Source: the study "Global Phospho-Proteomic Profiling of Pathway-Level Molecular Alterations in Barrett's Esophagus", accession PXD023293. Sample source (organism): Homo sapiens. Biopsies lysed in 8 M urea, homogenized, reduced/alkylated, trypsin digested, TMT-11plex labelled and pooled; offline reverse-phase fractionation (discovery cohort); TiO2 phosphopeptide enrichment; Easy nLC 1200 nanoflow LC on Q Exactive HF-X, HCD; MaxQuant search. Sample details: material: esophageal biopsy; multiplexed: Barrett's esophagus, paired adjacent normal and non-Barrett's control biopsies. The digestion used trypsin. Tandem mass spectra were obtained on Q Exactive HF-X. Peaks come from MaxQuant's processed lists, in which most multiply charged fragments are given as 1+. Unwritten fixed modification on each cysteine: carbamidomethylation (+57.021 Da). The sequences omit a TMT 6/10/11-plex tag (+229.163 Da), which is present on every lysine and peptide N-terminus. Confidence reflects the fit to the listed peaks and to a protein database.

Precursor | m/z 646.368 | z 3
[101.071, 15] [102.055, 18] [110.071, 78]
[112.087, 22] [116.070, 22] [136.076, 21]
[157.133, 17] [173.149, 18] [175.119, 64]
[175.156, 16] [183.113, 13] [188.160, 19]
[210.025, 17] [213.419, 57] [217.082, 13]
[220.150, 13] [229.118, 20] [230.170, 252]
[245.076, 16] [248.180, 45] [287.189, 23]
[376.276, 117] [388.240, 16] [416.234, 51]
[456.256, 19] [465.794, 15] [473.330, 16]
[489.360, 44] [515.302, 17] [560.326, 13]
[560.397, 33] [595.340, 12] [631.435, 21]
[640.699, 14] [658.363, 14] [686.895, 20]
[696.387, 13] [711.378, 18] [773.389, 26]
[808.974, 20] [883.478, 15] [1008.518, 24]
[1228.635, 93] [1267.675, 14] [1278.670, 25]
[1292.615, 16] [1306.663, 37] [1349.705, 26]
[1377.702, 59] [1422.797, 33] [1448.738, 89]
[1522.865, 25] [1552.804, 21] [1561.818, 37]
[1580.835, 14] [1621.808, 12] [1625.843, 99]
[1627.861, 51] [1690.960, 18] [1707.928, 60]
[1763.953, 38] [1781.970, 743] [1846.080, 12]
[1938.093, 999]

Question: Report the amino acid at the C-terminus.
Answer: That is lysine (K).

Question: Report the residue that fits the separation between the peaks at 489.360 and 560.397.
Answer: The gap equals 71.037 and corresponds to alanine (A), which has a residue mass of 71.037.

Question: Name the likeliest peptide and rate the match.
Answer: GEVGKGCCAALK
Confidence in the match: 99%

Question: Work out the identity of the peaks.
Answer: immonium E = 102.06 | cleaved tag = 230.17 | b1+ = 287.19 | y1+ = 376.28 | a2+ = 388.24 | b2+ = 416.23 | y2+ = 489.36 | b3+ = 515.30 | y3+ = 560.40 | y4+ = 631.44 | p-NH3+++ = 640.70 | y7+ = 1008.52 | a8+ = 1278.67 | b8+ = 1306.66 | a9+ = 1349.71 | b9+ = 1377.70 | y9+ = 1422.80 | b10+ = 1448.74 | b11+ = 1561.82